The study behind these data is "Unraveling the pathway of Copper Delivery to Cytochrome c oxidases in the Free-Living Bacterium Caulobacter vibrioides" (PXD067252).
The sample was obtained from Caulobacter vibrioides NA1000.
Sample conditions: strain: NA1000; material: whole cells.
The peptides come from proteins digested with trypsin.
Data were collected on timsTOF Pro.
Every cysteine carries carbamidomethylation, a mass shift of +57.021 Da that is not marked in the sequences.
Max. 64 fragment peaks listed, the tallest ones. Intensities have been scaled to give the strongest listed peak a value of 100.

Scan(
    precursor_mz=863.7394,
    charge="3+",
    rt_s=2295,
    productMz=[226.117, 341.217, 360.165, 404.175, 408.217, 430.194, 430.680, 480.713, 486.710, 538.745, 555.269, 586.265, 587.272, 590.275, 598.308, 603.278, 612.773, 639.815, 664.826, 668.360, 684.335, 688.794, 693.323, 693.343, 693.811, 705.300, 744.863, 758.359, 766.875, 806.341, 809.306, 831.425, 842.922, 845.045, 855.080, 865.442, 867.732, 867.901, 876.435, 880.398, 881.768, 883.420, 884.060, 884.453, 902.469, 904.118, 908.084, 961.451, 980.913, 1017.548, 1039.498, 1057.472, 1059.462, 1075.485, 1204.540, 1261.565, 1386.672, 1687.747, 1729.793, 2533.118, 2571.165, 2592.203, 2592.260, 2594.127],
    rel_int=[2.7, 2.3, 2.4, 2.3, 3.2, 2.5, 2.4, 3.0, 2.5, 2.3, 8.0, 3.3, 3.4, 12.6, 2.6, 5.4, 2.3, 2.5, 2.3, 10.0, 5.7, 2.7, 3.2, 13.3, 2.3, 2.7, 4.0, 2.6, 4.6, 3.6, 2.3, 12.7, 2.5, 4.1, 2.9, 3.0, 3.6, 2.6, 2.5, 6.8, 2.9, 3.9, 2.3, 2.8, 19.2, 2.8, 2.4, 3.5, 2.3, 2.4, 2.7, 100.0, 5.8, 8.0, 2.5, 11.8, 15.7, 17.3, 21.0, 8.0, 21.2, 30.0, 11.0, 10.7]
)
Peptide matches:
1. APSIGELYAPQSNGFPT(-h2o)ATDPCSAR (35%)
2. anything else (65%)
Measured neutral mass: 2588.196 Da
Annotated peaks: int PQ 226.117 | y8-H2O^2+ 430.194 | y8-NH3^2+ 430.680 | y9^2+ 480.713 | b6 555.269 | y5 590.275 | b7 668.360 | y6 705.300 | y7 806.341 | b8 831.425 | b9-H2O 884.453 | b9 902.469 | y10 1057.472 | y11 1204.540 | y12 1261.565 | y16 1687.747